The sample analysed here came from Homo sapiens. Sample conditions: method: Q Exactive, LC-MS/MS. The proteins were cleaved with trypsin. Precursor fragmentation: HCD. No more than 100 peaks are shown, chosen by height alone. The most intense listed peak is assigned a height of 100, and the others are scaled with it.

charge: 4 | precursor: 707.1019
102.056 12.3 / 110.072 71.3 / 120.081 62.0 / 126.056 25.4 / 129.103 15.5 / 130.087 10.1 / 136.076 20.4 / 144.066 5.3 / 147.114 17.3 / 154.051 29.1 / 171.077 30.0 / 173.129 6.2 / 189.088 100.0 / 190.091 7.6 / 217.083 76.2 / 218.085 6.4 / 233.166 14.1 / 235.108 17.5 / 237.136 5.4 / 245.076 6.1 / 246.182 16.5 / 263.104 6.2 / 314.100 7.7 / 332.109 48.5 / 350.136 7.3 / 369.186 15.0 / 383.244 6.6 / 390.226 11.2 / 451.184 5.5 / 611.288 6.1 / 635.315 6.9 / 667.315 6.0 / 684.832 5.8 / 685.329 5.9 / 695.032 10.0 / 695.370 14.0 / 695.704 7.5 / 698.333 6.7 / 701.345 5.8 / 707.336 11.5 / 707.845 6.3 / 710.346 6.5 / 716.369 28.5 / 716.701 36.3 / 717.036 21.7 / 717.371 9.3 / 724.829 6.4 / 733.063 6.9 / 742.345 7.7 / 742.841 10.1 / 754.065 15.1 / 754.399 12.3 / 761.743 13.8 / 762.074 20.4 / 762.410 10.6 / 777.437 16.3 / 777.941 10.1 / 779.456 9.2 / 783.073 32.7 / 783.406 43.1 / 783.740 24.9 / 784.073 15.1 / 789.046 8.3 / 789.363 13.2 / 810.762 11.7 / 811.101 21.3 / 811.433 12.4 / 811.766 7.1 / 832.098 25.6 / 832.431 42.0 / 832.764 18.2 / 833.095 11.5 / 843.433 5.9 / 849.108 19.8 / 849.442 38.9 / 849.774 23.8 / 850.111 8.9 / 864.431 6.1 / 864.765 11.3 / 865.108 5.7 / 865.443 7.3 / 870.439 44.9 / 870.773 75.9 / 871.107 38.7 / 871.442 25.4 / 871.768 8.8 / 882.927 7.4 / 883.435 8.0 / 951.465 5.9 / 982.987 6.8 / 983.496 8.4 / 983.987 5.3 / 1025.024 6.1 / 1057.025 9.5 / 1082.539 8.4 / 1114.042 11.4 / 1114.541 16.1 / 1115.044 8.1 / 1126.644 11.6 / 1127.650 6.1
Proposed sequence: SEDFSLPAYM[Oxidation]DRRDHPLPEVAHVK
P(correct): 0.99
Other possibilities: none
Mods: oxidation on M10
Elemental formula: C124H189N35O39S
Calculated monoisotopic mass: 2824.3603 Da
Precursor mass error: +6.4 ppm
Share of listed intensity explained: 64%
Backbone bonds with an ion: 11 of 23
From protein: Cytochrome c oxidase subunit 4 isoform 1, mitochondrial (COX4I1, P13073)
Species: Homo sapiens
Measured neutral mass: 2824.378 Da
Order taken from the database: S1-E2, P7-D11, R12-D14, H15-L17, P18-A21
What each peak is: a2 189.09, b2 217.08, y22+++ M+1 870.77, immonium H 110.07, immonium F 120.08, b3 332.11, y22+++ 870.44, y20+++ M+1 783.41, y21+++ M+1 832.43, y22+++ M+2 871.11, y18+++ M+1 716.70, y20+++ 783.07, y18+++ 716.37, y21+++ 832.10, y22+++ M+3 871.44, y20+++ M+2 783.74, y18+++ M+2 717.04, immonium Y 136.08, y21+++ M+2 832.76, internal FS 235.11, y1 147.11, y2 246.18, y13++ 777.44, y1-H2O 129.10, y19+++ 754.07, y20+++ M+3 784.07, y19+++ M+1 754.40, immonium E 102.06, y10 1126.64, y21+++ M+3 833.10, y7++ 390.23, y13++ M+1 777.94, y1-NH3 130.09, y18+++ M+3 717.37, b3-H2O 314.10, a2 M+1 190.09, internal DFS 350.14, y3 383.24, b2 M+1 218.09, internal DF 263.10, internal ED 245.08, y10 M+1 1127.65, internal HV 237.14